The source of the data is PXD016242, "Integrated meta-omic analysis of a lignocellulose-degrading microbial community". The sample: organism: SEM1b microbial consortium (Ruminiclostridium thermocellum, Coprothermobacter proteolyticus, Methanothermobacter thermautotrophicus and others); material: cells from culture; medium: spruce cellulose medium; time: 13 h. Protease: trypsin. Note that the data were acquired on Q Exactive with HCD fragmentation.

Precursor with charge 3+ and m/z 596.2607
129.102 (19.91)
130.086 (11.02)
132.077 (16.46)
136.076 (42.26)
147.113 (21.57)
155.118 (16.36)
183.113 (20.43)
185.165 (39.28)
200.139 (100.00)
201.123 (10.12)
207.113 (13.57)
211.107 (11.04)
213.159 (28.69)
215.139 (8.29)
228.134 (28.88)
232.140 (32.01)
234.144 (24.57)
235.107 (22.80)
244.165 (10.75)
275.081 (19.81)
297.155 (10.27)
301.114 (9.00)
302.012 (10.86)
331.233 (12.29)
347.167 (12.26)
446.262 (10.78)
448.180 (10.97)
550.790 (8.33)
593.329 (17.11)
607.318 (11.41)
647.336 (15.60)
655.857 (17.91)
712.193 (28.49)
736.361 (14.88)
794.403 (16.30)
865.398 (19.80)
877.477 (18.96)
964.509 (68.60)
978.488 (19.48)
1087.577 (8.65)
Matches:
1. NC(cam)IVDGPLAFDNAISK plus an iron(III) ion in place of three protons (+52.911 Da), site not determined (40%)
Observed mass: 1785.760 Da
Identified fragments:
ion	m/z
y1	147.11
y2	234.14
y6	647.34
y7	794.40
b2	275.08
b6	712.19
y1-H2O	129.10
y1-NH3	130.09
y4-NH3++	201.12